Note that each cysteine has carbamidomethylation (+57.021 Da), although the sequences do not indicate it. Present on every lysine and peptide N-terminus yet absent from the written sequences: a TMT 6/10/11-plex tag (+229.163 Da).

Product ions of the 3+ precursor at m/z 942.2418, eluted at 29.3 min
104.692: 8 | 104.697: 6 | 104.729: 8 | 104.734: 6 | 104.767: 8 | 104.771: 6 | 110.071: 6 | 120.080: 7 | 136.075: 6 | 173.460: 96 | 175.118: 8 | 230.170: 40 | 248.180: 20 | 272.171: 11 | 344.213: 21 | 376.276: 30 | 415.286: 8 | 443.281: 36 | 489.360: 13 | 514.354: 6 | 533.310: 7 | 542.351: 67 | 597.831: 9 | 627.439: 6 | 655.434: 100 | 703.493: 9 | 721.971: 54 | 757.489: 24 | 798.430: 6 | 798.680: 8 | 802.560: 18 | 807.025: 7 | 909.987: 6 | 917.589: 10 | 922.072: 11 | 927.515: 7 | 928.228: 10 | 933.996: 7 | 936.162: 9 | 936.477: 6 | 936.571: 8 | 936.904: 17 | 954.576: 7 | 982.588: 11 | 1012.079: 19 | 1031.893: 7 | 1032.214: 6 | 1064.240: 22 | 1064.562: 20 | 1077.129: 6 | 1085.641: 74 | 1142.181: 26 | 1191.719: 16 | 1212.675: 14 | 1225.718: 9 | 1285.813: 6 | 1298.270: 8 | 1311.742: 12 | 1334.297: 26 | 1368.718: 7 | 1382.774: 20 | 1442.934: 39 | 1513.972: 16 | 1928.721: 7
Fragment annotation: 376.276 [y1], 489.360 [y2], 703.493 [y4], 802.560 [y5], 917.589 [y6], 1442.934 [y9], 721.971 [y9++], 1513.972 [y10], 757.489 [y10++], 807.025 [y11++], 922.072 [y13++], 1085.641 [y16++], 1142.181 [y17++], 1191.719 [y18++], 344.213 [b1], 443.281 [b2], 542.351 [b3], 655.434 [b4], 1212.675 [b9], 1311.742 [b10], 1382.774 [b11], 1012.079 [b15++], 1077.129 [y16-NH3++], 415.286 [a2], 514.354 [a3], 627.439 [a4], 936.571 [p-NH3+++], 230.170 [cleaved tag], 936.904 [p-NH3+++ 13C]
Candidate: NVVLPTETEVAPAKDVTLLK (prob. 99%)
Modifications: only the fixed ones; Molecular formula: C120[13C]12H225N26[15N]3O37; Precursor error: +3.7 ppm; Intensity explained: 64%; Cleavages seen: 13 of 19; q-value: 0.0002; Stretches of unproven order: P5-E7, T8-E9, P12-K14, T17-L18

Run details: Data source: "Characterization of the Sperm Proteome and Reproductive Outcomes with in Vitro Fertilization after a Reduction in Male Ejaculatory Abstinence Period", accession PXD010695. Species sampled: Homo sapiens. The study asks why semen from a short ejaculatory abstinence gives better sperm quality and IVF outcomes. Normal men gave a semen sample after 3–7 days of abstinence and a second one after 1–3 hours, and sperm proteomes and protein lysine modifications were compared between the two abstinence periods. Protein digestion was performed with trypsin. Run on Orbitrap Fusion, fragmented with HCD.